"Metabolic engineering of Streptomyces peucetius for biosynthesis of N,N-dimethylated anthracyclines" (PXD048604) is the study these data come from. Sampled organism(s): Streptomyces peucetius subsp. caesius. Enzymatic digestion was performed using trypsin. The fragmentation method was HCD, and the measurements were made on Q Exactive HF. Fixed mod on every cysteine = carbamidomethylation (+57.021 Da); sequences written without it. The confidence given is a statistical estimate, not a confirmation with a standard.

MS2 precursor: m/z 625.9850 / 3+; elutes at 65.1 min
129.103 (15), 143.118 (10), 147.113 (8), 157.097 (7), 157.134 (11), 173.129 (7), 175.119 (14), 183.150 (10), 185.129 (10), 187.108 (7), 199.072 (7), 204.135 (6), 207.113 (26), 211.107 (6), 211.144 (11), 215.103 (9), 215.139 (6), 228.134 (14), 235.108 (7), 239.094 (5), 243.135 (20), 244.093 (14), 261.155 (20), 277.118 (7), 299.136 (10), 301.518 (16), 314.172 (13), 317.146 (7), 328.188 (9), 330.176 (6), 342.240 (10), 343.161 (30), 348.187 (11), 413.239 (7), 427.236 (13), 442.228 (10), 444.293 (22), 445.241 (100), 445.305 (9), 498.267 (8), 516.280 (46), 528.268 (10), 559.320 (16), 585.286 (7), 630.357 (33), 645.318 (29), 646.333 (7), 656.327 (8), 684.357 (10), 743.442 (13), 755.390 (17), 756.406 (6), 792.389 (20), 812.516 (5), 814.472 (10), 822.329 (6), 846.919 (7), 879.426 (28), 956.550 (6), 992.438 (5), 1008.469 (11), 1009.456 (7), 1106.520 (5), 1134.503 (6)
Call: VQDVLEALESFEAPSGGK 0.99
Calculated mass: 1874.9262 Da
Matched intensity: 66%
Precursor neutral mass: 1874.933 Da
Order not fixed by the main ion series: V1-Q2, L5-E6
Fragment matches:
mz,ion
129.103,y1-H2O
147.113,y1
157.134,int. AL-CO
185.129,int. AL
187.108,y2-NH3
204.135,y2
207.113,int. SF-CO
211.107,b2-NH3
215.103,int. DV
215.139,int. LE-CO
228.134,b2
235.108,int. SF
243.135,int. LE
244.093,int. QD
261.155,y3
277.118,int. FE
299.136,int. PSGG
314.172,int. LEA
328.188,int. DVL
330.176,y4-H2O
343.161,b3
348.187,y4
413.239,int. VLEA
427.236,y5-H2O
442.228,b4
445.241,y5
498.267,y6-H2O
516.280,y6
645.318,y7
684.357,b6
755.390,b7
792.389,y8
879.426,y9
1008.469,y10